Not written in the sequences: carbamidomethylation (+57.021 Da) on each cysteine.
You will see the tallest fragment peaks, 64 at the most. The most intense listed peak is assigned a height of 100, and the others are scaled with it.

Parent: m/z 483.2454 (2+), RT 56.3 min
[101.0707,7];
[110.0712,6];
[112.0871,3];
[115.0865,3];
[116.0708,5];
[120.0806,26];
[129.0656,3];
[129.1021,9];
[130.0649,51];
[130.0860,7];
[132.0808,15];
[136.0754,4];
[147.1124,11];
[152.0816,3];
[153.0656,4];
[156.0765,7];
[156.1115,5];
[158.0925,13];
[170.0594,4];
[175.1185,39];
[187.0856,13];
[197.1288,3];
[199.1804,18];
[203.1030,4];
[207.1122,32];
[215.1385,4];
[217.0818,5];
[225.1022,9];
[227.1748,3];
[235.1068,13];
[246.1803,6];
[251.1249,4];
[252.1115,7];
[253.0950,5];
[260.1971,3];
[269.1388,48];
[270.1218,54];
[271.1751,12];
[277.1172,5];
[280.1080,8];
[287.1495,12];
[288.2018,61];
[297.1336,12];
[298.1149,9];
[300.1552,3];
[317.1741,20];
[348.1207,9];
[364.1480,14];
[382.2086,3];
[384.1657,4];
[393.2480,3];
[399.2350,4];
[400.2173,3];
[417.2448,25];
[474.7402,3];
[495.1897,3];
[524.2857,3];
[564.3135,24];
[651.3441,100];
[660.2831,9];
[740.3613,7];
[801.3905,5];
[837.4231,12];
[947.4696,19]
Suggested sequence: QWSFEIR
Match probability: 99%
Other possibilities: n/a
Elemental formula: C45H64N12O12
Theoretical neutral mass: 964.4767 Da
Error: -0.4 ppm
Share of listed intensity explained: 53%
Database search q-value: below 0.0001
Order taken from the database: none
Assignments:
  101.0707 a1+
  112.0871 immonium R-NH3
  120.0806 immonium F
  158.0925 y1-NH3+
  175.1185 y1+
  207.1122 internal SF-CO
  235.1068 internal SF
  271.1751 y2-NH3+
  277.1172 internal FE
  287.1495 a2+
  288.2018 y2+
  297.1336 b2-H2O+
  298.1149 b2-NH3+
  317.1741 y5-H2O++
  364.1480 internal SFE
  384.1657 b3-H2O+
  399.2350 y3-H2O+
  400.2173 y3-NH3+
  417.2448 y3+
  564.3135 y4+
  651.3441 y5+
  837.4231 y6+

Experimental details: Sample conditions: material: cell pellet. The peptides come from proteins digested with trypsin. Recorded on Q Exactive.